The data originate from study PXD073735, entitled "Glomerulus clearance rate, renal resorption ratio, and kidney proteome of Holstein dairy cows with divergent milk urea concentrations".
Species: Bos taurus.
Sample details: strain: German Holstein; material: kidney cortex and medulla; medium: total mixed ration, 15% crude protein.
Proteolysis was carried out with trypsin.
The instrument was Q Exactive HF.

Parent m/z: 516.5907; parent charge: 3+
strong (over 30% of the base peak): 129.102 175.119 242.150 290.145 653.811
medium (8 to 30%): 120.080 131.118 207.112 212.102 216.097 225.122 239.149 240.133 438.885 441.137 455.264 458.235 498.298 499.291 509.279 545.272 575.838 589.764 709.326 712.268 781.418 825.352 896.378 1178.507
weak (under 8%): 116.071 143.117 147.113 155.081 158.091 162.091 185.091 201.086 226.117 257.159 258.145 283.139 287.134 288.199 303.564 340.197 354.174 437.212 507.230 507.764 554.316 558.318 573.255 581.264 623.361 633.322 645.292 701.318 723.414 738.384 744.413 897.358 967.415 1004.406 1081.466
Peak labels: 175.119 is y1; 290.145 is y2; 441.137 is y3; 712.268 is y5; 825.352 is y6; 967.415 is y8; 1081.466 is y9; 589.764 is y10++; 653.811 is y11++; 242.150 is b2; 723.414 is b7; 554.316 is b10++; 158.091 is y1-NH3; 645.292 is y11-NH3++; 709.326 is y12-NH3++; 225.122 is b2-NH3; 212.102 is int(PN); 257.159 is int(QK); 283.139 is int(PNA); 340.197 is int(KPN); 354.174 is int(PNAA); 623.361 is int(PNAAIR)
Best match: LQKPNAAIRDC(+47.98)DR
How sure: probable
Error: -1.2 ppm
Share of listed intensity explained: 50%
Backbone bonds with an ion: 9 of 12
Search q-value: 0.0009
Protein match: Heat shock 70kD protein binding protein (ST13, A7E3S8)
Observed mass: 1546.750 Da